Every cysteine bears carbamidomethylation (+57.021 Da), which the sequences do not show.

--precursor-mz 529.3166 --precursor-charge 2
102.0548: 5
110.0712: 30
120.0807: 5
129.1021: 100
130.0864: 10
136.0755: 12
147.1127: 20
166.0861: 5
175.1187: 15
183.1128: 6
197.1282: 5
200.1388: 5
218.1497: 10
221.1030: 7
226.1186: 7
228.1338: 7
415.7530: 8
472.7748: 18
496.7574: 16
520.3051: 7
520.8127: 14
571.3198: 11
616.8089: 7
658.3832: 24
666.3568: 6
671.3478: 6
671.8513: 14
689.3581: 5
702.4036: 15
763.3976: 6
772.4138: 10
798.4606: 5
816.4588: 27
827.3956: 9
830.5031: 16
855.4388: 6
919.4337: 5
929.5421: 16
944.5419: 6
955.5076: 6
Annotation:
147.1127	y1 +K
218.1497	y2 +A
702.4036	y6
830.5031	y7 +K
415.7530	y7++
944.5419	y8 +N
472.7748	y8++
228.1338	b2 +LN
129.1021	y1-H2O
130.0864	y1-NH3
200.1388	a2
102.0548	E immonium
Call: LNKEEILAK - 99%
PTMs: none | Formula: C47H84N12O15 | Calculated monoisotopic mass: 1056.6179 Da | Matched intensity: 43% | Bonds covered: 5 of 8 | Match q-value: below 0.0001 | Order not fixed by the main ion series: E4-L7

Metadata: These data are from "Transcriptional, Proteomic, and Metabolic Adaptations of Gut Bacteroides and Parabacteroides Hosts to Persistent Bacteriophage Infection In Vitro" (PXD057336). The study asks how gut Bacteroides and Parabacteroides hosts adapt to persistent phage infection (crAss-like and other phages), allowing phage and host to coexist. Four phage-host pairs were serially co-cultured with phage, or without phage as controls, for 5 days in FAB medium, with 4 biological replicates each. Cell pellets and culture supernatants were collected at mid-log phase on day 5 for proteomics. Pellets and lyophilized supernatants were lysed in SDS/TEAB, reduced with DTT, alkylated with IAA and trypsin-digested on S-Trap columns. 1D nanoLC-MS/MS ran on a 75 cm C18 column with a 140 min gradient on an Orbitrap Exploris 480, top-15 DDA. The protease used was trypsin. The measurements used Orbitrap Exploris 480 as the mass spectrometer and HCD for fragmentation.